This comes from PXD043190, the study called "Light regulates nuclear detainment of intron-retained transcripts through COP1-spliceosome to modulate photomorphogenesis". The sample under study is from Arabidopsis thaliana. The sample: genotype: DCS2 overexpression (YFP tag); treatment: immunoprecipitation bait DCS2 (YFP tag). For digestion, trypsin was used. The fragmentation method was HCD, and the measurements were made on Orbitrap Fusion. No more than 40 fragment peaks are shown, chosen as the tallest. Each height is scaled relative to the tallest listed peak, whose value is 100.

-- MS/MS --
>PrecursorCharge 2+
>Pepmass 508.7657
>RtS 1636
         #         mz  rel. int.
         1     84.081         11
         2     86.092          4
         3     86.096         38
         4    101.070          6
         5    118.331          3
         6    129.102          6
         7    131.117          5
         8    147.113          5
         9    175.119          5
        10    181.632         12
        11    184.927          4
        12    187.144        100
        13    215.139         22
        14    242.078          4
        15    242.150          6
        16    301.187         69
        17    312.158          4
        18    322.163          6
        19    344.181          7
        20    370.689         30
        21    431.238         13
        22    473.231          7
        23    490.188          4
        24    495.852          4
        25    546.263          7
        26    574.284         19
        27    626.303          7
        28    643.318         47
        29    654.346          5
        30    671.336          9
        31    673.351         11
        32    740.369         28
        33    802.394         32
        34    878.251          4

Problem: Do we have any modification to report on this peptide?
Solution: No.

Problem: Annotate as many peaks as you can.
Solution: 147.113: y1, 301.187: y3, 473.231: y5, 574.284: y6, 673.351: y7, 802.394: y8, 215.139: b2, 344.181: b3, 129.102: y1-H2O, 187.144: a2, 84.081: immonium K-NH3, 86.096: immonium L/I

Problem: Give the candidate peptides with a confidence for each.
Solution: TIEVTGDPGK
Chance of being right: 99%

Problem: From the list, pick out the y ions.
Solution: y1, y3, y5, y6, y7 and y8.

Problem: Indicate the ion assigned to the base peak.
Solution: You are looking at a2 at m/z 187.144, which corresponds to the first 2 residues (TI), charge 1+, minus CO.

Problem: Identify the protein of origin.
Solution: Acetolactate synthase small subunit 1, chloroplastic (AHASS1, Q93YZ7), residues 203 to 212 (not unique: other genes encoding it, 5).